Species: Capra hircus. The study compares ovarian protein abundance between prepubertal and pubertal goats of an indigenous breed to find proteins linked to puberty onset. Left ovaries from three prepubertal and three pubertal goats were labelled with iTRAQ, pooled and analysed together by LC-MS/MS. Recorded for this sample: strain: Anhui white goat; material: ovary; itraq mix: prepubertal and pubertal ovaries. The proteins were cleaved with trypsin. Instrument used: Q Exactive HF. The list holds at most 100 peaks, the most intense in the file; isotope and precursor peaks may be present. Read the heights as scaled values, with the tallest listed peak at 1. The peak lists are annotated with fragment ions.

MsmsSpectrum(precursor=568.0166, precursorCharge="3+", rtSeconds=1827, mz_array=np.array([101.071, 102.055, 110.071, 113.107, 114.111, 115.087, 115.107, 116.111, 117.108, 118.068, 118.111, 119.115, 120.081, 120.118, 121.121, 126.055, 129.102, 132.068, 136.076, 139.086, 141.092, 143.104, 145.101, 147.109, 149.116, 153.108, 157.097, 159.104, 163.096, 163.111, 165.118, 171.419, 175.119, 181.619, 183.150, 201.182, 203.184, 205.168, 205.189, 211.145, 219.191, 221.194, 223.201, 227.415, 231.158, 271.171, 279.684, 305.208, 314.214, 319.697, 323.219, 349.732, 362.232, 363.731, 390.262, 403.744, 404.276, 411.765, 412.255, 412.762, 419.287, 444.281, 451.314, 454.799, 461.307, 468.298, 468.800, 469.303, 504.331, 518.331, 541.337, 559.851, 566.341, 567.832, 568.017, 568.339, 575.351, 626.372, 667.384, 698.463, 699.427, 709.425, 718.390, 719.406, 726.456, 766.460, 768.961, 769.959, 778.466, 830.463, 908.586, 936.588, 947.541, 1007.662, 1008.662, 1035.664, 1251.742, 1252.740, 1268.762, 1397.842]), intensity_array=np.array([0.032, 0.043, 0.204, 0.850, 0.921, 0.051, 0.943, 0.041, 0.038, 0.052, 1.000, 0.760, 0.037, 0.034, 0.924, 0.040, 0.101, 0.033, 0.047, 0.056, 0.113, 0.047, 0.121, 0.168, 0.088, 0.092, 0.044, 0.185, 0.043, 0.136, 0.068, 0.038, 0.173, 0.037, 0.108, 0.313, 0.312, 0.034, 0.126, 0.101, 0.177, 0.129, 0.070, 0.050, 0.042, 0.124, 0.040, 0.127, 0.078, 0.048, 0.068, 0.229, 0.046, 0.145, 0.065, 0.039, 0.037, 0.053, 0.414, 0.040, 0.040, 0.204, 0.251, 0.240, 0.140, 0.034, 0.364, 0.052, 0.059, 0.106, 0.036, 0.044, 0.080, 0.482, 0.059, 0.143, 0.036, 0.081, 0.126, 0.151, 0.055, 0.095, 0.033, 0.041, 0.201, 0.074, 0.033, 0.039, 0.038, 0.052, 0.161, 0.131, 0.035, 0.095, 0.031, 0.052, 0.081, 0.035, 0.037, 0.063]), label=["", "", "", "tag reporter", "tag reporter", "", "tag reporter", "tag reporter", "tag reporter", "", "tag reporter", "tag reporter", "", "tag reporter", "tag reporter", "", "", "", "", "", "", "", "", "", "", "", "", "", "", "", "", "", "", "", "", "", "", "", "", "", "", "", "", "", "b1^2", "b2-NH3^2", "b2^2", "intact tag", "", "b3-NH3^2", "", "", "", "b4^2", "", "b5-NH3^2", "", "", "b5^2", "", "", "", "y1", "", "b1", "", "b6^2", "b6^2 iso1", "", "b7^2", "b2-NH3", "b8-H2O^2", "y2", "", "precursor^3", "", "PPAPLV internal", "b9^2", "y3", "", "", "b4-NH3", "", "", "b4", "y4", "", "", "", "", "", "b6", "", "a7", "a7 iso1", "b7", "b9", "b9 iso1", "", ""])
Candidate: [iTRAQ8plex]-RPPAPLVTDK[iTRAQ8plex] (confidence 99%)
Monoisotopic mass: 1701.0399 Da
Mass error: -7.0 ppm
Share of listed intensity explained: 59%
Cleavages seen: 8 of 9
Protein's organism: Capra hircus